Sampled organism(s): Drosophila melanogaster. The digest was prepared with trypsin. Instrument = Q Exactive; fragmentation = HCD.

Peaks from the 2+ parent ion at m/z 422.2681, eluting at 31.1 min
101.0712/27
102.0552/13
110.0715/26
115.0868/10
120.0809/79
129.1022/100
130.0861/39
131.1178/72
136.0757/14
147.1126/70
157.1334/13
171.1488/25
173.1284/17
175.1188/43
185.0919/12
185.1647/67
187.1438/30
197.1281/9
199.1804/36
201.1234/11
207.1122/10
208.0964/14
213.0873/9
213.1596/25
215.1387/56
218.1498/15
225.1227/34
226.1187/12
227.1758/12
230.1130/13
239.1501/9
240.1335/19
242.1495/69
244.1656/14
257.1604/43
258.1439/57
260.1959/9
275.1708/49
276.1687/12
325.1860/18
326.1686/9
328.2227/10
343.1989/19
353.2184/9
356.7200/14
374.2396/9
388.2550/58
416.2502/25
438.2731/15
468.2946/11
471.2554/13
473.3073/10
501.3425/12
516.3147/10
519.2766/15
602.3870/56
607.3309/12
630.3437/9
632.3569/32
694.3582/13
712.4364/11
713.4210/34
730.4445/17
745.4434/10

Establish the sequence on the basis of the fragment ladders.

The precursor, m/z 422.2681 with charge state 2+, has neutral mass 842.522 Da.

The y ladder begins at 19.018 (water plus a proton) and is read from the C-terminus:
y1 147.1126: +128.0948 = K
y2 275.1708: +128.0582 = Q
y3 388.2550: +113.0842 = L/I
y4 501.3425: +113.0875 = L/I
y5 602.3870: +101.0445 = T
y6 730.4445: +128.0575 = Q
From: last y ion; to: whole peptide (MH+); difference: 113.08 = L/I

The b series is read from the N-terminus and starts from a proton (1.007):
b2 242.1495: +241.1422 = a gap (could be L/I + Q, in either order)
b3 343.1989: +101.0494 = T

IQTIIQK matches; calculated mass 842.523 Da. The mass differences alone cannot distinguish L from I.

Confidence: 0.99
Assignments: 101.0712 Q immonium, 129.1022 y1-H2O, 130.0861 y1-NH3, 147.1126 y1, 225.1227 b2-NH3, 242.1495 b2, 257.1604 y2-H2O, 258.1439 y2-NH3, 275.1708 y2, 325.1860 b3-H2O, 326.1686 b3-NH3, 328.2227 internal TII, 343.1989 b3, 356.7200 y6-H2O++, 388.2550 y3, 438.2731 b4-H2O, 501.3425 y4, 602.3870 y5, 712.4364 y6-H2O, 713.4210 y6-NH3, 730.4445 y6